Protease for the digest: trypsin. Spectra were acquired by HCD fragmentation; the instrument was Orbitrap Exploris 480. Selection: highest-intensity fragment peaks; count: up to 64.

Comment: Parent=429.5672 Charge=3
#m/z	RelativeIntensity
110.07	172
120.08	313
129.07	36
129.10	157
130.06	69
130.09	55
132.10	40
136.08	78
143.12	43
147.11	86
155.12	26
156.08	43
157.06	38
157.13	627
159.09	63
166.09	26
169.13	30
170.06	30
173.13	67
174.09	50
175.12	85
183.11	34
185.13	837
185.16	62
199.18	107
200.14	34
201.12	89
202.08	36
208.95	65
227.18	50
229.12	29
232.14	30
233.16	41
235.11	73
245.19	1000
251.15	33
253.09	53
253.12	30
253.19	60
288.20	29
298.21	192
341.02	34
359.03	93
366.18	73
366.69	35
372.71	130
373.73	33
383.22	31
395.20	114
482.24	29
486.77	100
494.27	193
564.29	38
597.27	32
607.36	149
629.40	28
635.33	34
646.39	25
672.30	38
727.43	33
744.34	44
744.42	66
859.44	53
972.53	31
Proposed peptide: NSILDHLVYGR
Estimated probability: 99%
Calculated mass: 1285.6779 Da; Precursor mass error: +1.5 ppm; Stretches of unproven order: N1-S2
Ion assignments: 110.07: imm. H, 136.08: imm. Y, 174.09: a(2), 175.12: y(1), 202.08: b(2), 232.14: y(2), 372.71: y(6)++, 395.20: y(3), 486.77: y(8)++, 494.27: y(4), 607.36: y(5), 744.42: y(6), 859.44: y(7), 972.53: y(8)